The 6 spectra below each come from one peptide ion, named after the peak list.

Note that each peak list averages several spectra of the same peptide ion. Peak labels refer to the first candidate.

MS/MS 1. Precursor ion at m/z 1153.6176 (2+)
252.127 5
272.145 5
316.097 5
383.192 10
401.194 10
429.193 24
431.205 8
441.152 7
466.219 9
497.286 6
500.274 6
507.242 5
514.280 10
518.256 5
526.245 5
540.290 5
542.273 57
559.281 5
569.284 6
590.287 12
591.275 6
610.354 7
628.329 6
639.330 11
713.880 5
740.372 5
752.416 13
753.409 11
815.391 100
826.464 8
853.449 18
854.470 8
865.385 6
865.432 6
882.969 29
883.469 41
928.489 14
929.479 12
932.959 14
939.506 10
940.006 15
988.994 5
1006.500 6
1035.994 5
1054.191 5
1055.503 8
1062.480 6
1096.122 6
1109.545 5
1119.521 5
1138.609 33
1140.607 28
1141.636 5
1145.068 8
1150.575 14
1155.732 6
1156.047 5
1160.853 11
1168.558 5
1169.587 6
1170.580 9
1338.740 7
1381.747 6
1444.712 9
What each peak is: a4 401.194; b4 429.193; a5 514.280; b5 542.273; PQSFV internal 559.281; y5 590.287; b6 639.330; b7 752.416; b7 13C 753.409; y7 815.391; b8 853.449; y16(2+) 882.969; y16(2+) 13C 883.469; y8 928.489; y8 13C 929.479; y17(2+) 939.506; y17(2+) 13C 940.006; b10 1055.503; y10 1138.609; precursor-17(2+) 1145.068; b11-18 1150.575; y12 1338.740
Plausible peptides: {"EEGIIPLTDSLPIIPQSFVTH": "almost certain"}
Elemental formula: C106H168N24O33 | Explained intensity: 61% | Backbone bonds with an ion: 11 of 20 | Residues whose order the peaks leave open: E1-I4, P12-I13, P15-Q16, S17-H21

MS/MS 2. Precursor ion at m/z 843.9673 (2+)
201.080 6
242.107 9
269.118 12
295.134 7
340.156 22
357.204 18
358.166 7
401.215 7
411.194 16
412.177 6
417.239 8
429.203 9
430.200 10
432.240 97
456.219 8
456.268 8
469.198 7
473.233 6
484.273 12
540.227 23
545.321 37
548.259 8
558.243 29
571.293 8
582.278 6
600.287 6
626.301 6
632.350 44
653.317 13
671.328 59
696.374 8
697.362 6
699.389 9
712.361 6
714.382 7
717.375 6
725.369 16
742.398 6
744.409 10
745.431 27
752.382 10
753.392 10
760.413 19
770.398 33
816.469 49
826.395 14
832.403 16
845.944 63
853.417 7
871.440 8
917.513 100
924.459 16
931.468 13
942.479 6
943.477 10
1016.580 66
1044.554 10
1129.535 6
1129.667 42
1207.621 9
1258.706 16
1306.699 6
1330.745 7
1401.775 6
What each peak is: AE internal 201.080; b4-18 269.118; b5-18 340.156; b5 358.166; b6-18 411.194; b6 429.203; y4 432.240; b7-18 540.227; y5 545.321; b7 558.243; y6 632.350; b8-18 653.317; b8 671.328; a9 742.398; y15(2+) 744.409; y7 745.431; b9-18 752.382; b9 770.398; y8 816.469; b10-18 853.417; b10 871.440; y9 917.513; b11-18 924.459; b11 942.479; y10 1016.580; y11 1129.667; y12 1258.706
Plausible peptides: {"GAASAAELVTALSLPSTK": "almost certain"}
Elemental formula: C73H127N19O26 | Explained intensity: 67% | Backbone bonds with an ion: 11 of 17 | Residues whose order the peaks leave open: G1-A3, S4-A5, P15-K18

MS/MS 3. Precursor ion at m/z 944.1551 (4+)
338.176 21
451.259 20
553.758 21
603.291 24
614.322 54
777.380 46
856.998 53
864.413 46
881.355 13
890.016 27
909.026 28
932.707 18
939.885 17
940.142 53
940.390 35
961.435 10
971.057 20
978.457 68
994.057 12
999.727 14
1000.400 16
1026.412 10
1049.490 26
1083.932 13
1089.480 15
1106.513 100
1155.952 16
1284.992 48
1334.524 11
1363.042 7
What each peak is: y2 338.176; y3 451.259; y9(2+) 553.758; y10(2+) 603.291; y4 614.322; y5 777.380; b23(3+) 856.998; y6 864.413; b24(3+) 890.016; b25(3+) 909.026; b26(3+) 932.707; precursor-17(4+) 939.885; precursor-17(4+) 13C 940.142; precursor-17(4+) 13C2 940.390; y7-17 961.435; y7 978.457; b28(3+) 999.727; y8 1049.490; y9-17 1089.480; y9 1106.513; b23(2+) 1284.992; b24(2+) 1334.524; b25(2+) 1363.042
Plausible peptides: {"GPSTWDDFC[+57.0215]HNHPEWIADGSSGDVGANSYYLYR": "highly likely"}
Elemental formula: C167H225N45O55S | Explained intensity: 88% | Backbone bonds with an ion: 9 of 32 | Residues whose order the peaks leave open: G1-D23, Y32-R33

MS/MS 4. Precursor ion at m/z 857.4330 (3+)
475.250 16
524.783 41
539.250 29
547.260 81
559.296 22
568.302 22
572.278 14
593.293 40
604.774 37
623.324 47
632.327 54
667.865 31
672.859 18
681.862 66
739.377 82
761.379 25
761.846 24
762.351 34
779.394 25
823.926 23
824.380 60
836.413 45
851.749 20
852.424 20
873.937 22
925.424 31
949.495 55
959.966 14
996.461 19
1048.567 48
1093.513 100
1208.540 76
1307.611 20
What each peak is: b10(2+) 475.250; b11(2+) 524.783; y4 539.250; y10(2+) 547.260; b12-18(2+) 559.296; b12(2+) 568.302; b6 593.293; y11(2+) 604.774; b13-18(2+) 623.324; b13(2+) 632.327; b14-18(2+) 672.859; b14(2+) 681.862; b15(2+) 739.377; b8-18 761.379; y14(2+) 761.846; y14(2+) 13C 762.351; b8 779.394; y7 824.380; b9 836.413; precursor-17(3+) 851.749; b18(2+) 873.937; y8 925.424; b10 949.495; b20(2+) 959.966; y9 996.461; b11 1048.567; y10 1093.513; y11 1208.540; y12 1307.611
Plausible peptides: {"EHVAGVSVGLVSQVDPATGDISNYR": "highly likely"}
Elemental formula: C110H176N32O39 | Explained intensity: 93% | Backbone bonds with an ion: 14 of 24 | Residues whose order the peaks leave open: E1-V6, S7-V8, G19-D20, S22-R25

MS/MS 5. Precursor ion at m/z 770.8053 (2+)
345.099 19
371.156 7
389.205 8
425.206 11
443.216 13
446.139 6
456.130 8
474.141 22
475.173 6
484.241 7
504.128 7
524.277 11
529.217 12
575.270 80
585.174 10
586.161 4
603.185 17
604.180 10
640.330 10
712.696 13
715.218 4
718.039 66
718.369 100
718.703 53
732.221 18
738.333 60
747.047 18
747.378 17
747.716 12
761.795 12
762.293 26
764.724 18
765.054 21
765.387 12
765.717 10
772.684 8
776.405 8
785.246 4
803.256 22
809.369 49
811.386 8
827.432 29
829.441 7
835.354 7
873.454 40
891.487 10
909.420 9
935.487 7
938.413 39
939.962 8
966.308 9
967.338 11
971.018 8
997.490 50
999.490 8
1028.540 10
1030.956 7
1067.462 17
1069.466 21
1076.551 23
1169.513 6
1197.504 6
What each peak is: b4 345.099; y3 389.205; a5 446.139; b5-18 456.130; b5 474.141; y5 575.270; b6-18 585.174; b6 603.185; b6 13C 604.180; b7 732.221; y6 738.333; precursor-18(2+) 761.795; precursor-17(2+) 762.293; b8-18 785.246; b8 803.256; y7 809.369; y8 938.413; b9 966.308; y9 1067.462
Plausible peptides: {"GGDDEEEAYGEVDR": "almost certain"}
Elemental formula: C61H89N17O30 | Explained intensity: 38% | Backbone bonds with an ion: 7 of 13 | Residues whose order the peaks leave open: G1-D4, G10-E11, V12-R14

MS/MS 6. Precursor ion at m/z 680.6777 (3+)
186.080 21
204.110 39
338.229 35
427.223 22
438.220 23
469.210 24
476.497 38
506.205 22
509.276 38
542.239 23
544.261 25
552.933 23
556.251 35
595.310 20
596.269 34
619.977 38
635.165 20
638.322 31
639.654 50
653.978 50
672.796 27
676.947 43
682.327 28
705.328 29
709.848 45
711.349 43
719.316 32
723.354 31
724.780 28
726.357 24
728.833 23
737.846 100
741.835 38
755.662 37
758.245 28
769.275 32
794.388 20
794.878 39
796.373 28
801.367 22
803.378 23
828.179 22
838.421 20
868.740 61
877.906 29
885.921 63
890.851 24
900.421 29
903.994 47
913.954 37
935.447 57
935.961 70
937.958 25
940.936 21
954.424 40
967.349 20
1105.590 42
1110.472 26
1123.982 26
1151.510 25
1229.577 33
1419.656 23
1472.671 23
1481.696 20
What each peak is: b5-17 438.220; y11(2+) 672.796; b8-17 794.388; y7 838.421; y15(2+) 885.921; y16(2+) 935.447; y16(2+) 13C 935.961; b17(2+) 937.958; y10 1229.577; y12 1472.671
Plausible peptides: {"GLVNAIQDLYDVVHHEAF": "highly likely"}
Elemental formula: C93H138N24O28 | Explained intensity: 17% | Backbone bonds with an ion: 7 of 17 | Residues whose order the peaks leave open: G1-L2, N4-I6, L9-D11, V12-A17

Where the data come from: The origin of the sample is Zea mays. Fragmentation used: CID.